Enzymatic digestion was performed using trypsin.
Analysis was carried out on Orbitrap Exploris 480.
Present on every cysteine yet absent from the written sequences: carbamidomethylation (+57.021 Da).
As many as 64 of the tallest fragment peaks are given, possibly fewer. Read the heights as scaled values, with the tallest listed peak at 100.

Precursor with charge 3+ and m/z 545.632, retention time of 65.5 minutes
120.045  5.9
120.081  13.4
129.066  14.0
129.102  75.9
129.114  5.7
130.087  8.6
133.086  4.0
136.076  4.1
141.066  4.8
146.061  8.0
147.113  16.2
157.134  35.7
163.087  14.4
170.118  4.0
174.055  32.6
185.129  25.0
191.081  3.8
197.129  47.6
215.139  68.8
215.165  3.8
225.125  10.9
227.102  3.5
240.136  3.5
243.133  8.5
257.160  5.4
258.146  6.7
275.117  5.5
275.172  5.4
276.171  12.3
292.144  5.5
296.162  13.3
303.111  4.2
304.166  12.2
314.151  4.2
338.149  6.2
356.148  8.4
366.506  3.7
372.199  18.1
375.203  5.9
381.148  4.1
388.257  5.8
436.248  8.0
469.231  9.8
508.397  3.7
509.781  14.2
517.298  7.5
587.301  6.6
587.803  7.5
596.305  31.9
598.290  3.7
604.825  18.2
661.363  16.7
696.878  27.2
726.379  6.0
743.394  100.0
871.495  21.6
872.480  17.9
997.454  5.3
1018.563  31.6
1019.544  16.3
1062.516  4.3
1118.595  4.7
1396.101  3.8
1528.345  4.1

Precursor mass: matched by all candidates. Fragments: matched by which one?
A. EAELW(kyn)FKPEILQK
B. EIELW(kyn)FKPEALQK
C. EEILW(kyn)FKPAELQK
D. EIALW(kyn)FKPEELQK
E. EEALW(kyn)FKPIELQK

D, EIALW(kyn)FKPEELQK.

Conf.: 90%
Assigned peaks: y6 at 743.394 | y1-H2O at 129.102 | a2 at 215.139 | internal IA-CO at 157.134 | y9-NH3^2+ at 596.305 | y8 at 1018.563 | y11^2+ at 696.878 | internal IA at 185.129 | y7 at 871.495 | y9^2+ at 604.825 | y6^2+ at 372.199 | y10^2+ at 661.363 | y1 at 147.113 | y8^2+ at 509.781 | F immonium at 120.081 | b3-H2O at 296.162 | internal FK at 276.171 | internal LW(kyn) at 304.166 | b2-H2O at 225.125 | internal PEEL at 469.231 | y1-NH3 at 130.087 | b2 at 243.133 | internal PEE at 356.148 | y7^2+ at 436.248 | y4 at 517.298 | y2-NH3 at 258.146 | internal W(kyn)F at 338.149 | y6-NH3 at 726.379 | internal ALW(kyn) at 375.203 | y3 at 388.257 | y2-H2O at 257.160 | y2 at 275.172 | b9 at 1118.595 | internal PE at 227.102